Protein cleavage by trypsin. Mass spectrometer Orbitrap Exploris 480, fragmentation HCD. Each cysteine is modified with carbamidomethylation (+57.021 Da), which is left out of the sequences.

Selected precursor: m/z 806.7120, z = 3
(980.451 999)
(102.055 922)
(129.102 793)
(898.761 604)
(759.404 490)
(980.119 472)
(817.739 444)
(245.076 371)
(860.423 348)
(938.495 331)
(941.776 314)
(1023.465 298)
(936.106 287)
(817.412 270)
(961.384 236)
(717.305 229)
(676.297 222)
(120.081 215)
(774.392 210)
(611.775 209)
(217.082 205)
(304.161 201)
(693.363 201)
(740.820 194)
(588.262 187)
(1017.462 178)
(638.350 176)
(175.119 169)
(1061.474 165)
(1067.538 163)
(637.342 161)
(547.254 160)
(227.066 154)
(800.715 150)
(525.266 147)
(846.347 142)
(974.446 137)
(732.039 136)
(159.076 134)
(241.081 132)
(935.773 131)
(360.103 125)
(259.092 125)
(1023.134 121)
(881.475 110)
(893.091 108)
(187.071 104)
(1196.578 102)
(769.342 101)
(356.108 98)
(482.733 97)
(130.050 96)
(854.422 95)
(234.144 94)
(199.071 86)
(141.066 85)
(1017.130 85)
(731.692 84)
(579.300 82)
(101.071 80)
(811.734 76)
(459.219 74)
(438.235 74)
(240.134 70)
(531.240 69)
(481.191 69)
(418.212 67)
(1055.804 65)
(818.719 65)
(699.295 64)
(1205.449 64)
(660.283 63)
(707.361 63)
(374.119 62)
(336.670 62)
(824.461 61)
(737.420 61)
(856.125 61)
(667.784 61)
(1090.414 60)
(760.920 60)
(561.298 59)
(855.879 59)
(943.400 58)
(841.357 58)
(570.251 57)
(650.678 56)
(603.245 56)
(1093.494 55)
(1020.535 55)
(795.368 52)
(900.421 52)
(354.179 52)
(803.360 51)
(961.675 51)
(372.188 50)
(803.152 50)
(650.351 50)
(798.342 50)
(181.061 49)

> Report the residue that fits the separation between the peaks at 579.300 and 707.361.
The difference is 128.061, which corresponds to glutamine (Q), residue mass 128.059.

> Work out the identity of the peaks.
[(101.071, "Imm-Q"), (102.055, "Imm-E"), (120.081, "b2-H2O²⁺"), (129.102, "y1-H2O"), (234.144, "y2"), (240.134, "b2-NH3"), (354.179, "b6²⁺"), (418.212, "b7²⁺"), (438.235, "y4"), (482.733, "b8²⁺"), (525.266, "y5"), (547.254, "b9²⁺"), (579.300, "b5"), (611.775, "b10²⁺"), (638.350, "y6"), (667.784, "b11-NH3²⁺"), (676.297, "b11²⁺"), (707.361, "b6"), (737.420, "y7"), (740.820, "b12²⁺"), (800.715, "p-H2O³⁺"), (817.412, "b7-H2O"), (841.357, "b15²⁺"), (881.475, "y9"), (938.495, "y10"), (1067.538, "y11"), (1093.494, "b9"), (1196.578, "y12")]

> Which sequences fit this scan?
KQGQHQQEEEEEGGSVLSGFSK
Conf.: high
Lower-ranked matches: none found

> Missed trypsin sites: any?
1, namely after K1.